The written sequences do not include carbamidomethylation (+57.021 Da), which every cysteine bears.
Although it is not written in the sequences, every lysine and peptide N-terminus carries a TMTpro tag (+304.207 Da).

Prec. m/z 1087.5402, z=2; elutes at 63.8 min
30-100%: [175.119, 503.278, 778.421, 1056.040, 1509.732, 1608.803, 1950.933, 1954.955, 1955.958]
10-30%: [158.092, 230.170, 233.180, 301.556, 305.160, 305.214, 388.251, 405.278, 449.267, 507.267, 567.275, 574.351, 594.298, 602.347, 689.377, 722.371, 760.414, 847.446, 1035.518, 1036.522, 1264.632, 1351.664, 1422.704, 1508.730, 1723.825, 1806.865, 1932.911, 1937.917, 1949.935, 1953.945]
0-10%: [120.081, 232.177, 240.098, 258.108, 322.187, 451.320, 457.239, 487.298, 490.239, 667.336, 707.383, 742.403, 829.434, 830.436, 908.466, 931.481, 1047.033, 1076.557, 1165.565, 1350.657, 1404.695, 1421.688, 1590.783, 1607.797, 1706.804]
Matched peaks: 175.119 is y1 +R, 322.187 is y2 +F, 507.267 is y4 +NA, 594.298 is y5 +S, 707.383 is y6 +L, 778.421 is y7 +A, 1035.518 is y9 +QE, 1350.657 is y12 +SVE, 1421.688 is y13 +A, 1508.730 is y14 +S, 1607.797 is y15 +V, 567.275 is b2 +M[Oxidation]D, 158.092 is y1-NH3, 305.160 is y2-NH3, 490.239 is y4-NH3, 689.377 is y6-H2O, 760.414 is y7-H2O, 1590.783 is y15-NH3, 503.278 is b2-CH4SO, 602.347 is b3-CH4SO, 847.446 is b6-CH4SO, 120.081 is immonium F, 305.214 is intact tag, 1351.664 is y12 iso1
Proposed sequence: M[Oxidation]DVSASVEQEALSNAFR (confidence 99%)
Modifications: oxidation on M1
Formula: C85[13C]7H149N23[15N]2O33S
Calculated monoisotopic mass: 2173.0646 Da
Error: +0.6 ppm
Intensity explained: 39%
Cleavages seen: 11 of 16
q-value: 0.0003
Neutral mass: 2173.066 Da
Stretches of unproven order: M1-D2, S6-E8, Q9-E10, N14-A15

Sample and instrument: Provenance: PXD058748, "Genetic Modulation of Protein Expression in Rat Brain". The sample was taken from Rattus norvegicus. Sample details: material: whole brain. Digestion enzyme: trypsin. Note that the data were acquired on Orbitrap Fusion with HCD fragmentation.